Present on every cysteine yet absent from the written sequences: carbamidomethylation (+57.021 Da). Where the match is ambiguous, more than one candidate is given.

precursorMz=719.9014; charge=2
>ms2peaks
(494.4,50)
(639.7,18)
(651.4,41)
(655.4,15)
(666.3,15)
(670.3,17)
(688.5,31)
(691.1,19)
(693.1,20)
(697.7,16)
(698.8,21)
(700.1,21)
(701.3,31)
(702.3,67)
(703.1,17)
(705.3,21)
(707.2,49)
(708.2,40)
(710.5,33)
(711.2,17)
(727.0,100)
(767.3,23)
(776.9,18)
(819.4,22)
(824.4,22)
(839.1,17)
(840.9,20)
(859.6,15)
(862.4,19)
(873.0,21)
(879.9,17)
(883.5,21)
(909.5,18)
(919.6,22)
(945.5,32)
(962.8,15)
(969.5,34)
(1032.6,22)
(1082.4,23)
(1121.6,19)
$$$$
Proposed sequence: GFLDSVQVVSLFK
P(correct): 90%
Modified residues: none
Formula: C68H107N15O19
Calculated mass: 1437.7868 Da
Precursor error: +1.0 ppm
Share of listed intensity explained: 17%
Bonds covered: 4 of 12
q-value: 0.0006
Protein match: Ion transport domain-containing protein (KP509_31G023000, A0A8T2QY69)
Protein's organism: Ceratopteris richardii
Neutral mass: 1437.788 Da
Residues the ladder does not order: G1-L3, D4-S5, V6-V9, L11-K13
Assigned peaks: y4 494.4, prec-H2O^2 710.5, y8 919.6, b9 945.5, b10 1032.6, y10 1121.6

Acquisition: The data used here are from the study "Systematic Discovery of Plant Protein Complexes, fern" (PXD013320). Biological source: Ceratopteris richardii. The sample: run type: fraction series; material: frond extract; extract: native extract, size exclusion chromatography. The proteins underwent trypsin digestion. Measured on Orbitrap Fusion. Low-resolution MS/MS; allow 0.5 m/z on fragment masses.